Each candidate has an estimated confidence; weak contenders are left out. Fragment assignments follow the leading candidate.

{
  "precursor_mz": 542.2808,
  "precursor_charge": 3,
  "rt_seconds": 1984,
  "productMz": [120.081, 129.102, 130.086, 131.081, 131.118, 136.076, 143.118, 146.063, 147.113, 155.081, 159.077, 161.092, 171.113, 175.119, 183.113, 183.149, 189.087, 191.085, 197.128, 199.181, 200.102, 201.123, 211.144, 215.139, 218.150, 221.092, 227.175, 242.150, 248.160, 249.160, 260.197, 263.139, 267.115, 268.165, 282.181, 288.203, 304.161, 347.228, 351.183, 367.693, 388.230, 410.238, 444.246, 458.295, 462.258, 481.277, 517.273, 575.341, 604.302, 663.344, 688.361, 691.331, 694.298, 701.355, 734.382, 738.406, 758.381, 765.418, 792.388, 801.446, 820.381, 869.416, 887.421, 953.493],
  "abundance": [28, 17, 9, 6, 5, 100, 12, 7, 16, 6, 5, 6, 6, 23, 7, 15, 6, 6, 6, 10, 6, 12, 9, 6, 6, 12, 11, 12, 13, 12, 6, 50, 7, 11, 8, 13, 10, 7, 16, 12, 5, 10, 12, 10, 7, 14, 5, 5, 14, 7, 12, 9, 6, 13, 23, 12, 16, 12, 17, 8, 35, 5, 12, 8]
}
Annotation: 175.119 (y1), 758.381 (y7), 351.183 (y6 2+), 604.302 (y5), 701.355 (y6), 887.421 (y8), 131.081 (a2), 159.077 (b2), 517.273 (y4), 388.230 (y3), 869.416 (y8-H2O)
Plausible peptides:
- GTPLAQAVEGPSENVR [very high]
Mods: none | Molecular formula: C68H113N21O25 | Precursor error: -0.7 ppm | Share of listed intensity explained: 15% | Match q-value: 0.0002 | From protein: Cytochrome b-c1 complex subunit 1, mitochondrial (Uqcrc1, Q9CZ13) | Location: 194-209 | Measured neutral mass: 1623.821 Da | Order taken from the database: G1-T2, P3-V8, N14-V15

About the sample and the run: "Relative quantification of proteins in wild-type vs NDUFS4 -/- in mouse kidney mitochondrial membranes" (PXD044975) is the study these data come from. The biological material was derived from Mus musculus. Experimental condition: material: kidney mitochondrial membranes; genotype: wild type; health: healthy; time: age 4-5 weeks. Proteins were proteolysed with trypsin. Mass spectrometer Q Exactive HF, fragmentation HCD.